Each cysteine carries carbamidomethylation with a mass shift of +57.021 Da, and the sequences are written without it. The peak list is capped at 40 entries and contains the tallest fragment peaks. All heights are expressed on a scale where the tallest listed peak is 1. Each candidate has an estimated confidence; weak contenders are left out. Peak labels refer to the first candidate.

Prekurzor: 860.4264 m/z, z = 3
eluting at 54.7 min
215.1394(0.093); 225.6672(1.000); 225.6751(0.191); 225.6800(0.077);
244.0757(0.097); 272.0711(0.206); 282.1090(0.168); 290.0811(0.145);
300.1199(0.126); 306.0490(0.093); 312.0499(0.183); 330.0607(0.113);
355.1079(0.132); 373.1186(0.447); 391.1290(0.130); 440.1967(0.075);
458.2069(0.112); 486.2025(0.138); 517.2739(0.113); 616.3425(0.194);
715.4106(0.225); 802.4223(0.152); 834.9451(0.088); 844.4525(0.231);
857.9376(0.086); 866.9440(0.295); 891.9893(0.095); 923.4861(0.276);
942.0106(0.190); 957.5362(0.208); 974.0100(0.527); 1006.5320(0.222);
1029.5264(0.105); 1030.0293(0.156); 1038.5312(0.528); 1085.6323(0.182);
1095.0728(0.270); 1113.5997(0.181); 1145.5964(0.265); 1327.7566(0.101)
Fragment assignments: [(517.27, "y4+"), (616.34, "y5+ +V"), (715.41, "y6+ +V"), (844.45, "y7+ +E"), (957.54, "y8+ +L"), (1085.63, "y9+ +K"), (1327.76, "y11+ +LE"), (802.42, "y13++ +EM(ox)"), (866.94, "y14++ +E"), (923.49, "y15++ +L"), (974.01, "y16++ +T"), (1038.53, "y17++ +E"), (1095.07, "y18++ +L"), (1145.60, "y19++ +T"), (290.08, "b2+ +EC"), (391.13, "b3+ +T"), (834.95, "y14-CH4SO++"), (857.94, "y14-H2O++"), (942.01, "y16-CH4SO++"), (1006.53, "y17-CH4SO++"), (1029.53, "y17-H2O++"), (1113.60, "y19-CH4SO++"), (272.07, "b2-H2O+"), (373.12, "b3-H2O+"), (486.20, "b4-H2O+"), (215.14, "int. TL"), (1030.03, "y17-H2O++ iso1")]
Peptide matches:
1. ECTLETLEEM(ox)LEKLEVVVNER, probability 99%
Chemical formula: C108H183N27O41S2
Calculated monoisotopic mass: 2578.2506 Da
Precursor mass error: +2.6 ppm
Bond coverage: 14 of 20
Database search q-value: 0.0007

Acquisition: Enzyme used for proteolysis: trypsin. Instrument: Orbitrap Exploris 480, HCD.